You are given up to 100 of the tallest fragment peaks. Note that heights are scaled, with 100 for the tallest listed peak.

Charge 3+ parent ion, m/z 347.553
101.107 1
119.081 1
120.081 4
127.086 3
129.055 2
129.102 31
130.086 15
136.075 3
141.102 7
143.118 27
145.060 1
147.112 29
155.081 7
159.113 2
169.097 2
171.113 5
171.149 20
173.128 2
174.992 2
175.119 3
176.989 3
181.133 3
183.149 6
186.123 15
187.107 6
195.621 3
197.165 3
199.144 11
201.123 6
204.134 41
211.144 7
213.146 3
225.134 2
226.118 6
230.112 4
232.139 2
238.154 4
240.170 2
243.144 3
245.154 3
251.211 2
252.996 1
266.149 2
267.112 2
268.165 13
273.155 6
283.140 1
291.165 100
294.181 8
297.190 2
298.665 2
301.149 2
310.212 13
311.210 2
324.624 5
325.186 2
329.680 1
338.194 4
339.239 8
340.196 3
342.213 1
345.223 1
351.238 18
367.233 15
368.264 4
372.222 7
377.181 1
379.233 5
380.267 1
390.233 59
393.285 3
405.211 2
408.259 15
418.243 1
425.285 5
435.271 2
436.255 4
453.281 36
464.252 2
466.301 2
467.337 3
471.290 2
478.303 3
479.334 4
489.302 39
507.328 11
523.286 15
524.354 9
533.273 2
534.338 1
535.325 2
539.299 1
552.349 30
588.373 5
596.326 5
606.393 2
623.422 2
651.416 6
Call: [Carbamidomethyl]-KGPLVVVSGK [85%]; or K[Carbamidomethyl]GPLVVVSGK [5%]
Formula: C47H85N13O13
Share of listed intensity explained: 71%
Bond coverage: 9 of 9
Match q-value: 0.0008
Order taken from the database: none
Fragment assignments (first sequence):
101.11 immonium K
127.09 internal GP-CO
129.10 y(1)-H2O
130.09 y(1)-NH3
145.06 internal SG
147.11 y(1)
155.08 internal GP
171.15 internal VV-CO
183.15 internal PL-CO
186.12 b(1)
187.11 y(2)-NH3
195.62 y(4)^2+
199.14 internal VV
204.13 y(2)
211.14 internal PL
225.13 b(2)-H2O
226.12 b(2)-NH3
243.14 b(2)
245.15 y(5)^2+
268.17 b(5)-NH3^2+
273.16 y(3)-H2O
291.17 y(3)
310.21 internal PLV
340.20 b(3)
367.23 b(7)-NH3^2+
372.22 y(4)-H2O
390.23 y(4)
425.29 a(4)
435.27 b(4)-H2O
436.26 b(4)-NH3
453.28 b(4)
471.29 y(5)-H2O
489.30 y(5)
524.35 a(5)
534.34 b(5)-H2O
535.33 b(5)-NH3
552.35 b(5)
588.37 y(6)
623.42 a(6)
651.42 b(6)

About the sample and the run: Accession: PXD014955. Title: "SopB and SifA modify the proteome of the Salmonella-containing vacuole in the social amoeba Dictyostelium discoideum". Species in the dataset: Dictyostelium discoideum and Salmonella enterica subsp. enterica serovar Typhimurium str. 14028S. Sample conditions: fraction: gel slice 6. The proteins were cleaved with trypsin. Setup: Q Exactive, HCD.